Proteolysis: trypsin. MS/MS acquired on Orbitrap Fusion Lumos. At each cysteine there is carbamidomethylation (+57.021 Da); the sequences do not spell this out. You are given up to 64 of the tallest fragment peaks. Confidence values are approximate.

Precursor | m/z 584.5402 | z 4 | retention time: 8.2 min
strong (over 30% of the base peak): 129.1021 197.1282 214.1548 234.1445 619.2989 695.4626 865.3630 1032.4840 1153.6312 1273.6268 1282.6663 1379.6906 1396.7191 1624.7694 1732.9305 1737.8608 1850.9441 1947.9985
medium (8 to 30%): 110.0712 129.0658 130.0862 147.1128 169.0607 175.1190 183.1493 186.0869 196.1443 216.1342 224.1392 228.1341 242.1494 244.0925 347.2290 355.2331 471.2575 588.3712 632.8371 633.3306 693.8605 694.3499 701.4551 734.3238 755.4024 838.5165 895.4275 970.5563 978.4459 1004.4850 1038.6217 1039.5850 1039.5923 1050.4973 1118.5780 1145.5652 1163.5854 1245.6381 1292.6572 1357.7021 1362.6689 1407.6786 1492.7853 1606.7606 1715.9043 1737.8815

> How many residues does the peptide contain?
Peptide length = 20 residues.

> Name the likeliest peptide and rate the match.
GQDSPLLQRPQHLMDQGQMR
P(correct): 99%

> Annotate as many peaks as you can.
* 110.0712 = H immonium
* 169.0607 = b2-NH3
* 175.1190 = y1
* 186.0869 = b2
* 355.2331 = internal LLQ
* 619.2989 = y5
* 734.3238 = y6
* 865.3630 = y7
* 978.4459 = y8
* 1357.7021 = b12
* 1606.7606 = y13-H2O
* 1624.7694 = y13
* 1737.8608 = y14
* 1850.9441 = y15
* 1947.9985 = y16

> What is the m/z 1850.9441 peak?
The ion at m/z 1850.9441 is y15, corresponding to the last 15 residues (LLQRPQHLMDQGQMR), charge 1+.

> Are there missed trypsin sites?
None were missed.

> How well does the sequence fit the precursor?
Theoretical m/z = 584.5403, thus error = -0.2 ppm.

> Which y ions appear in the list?
y1, y5, y6, y7, y8, y13, y14, y15 and y16.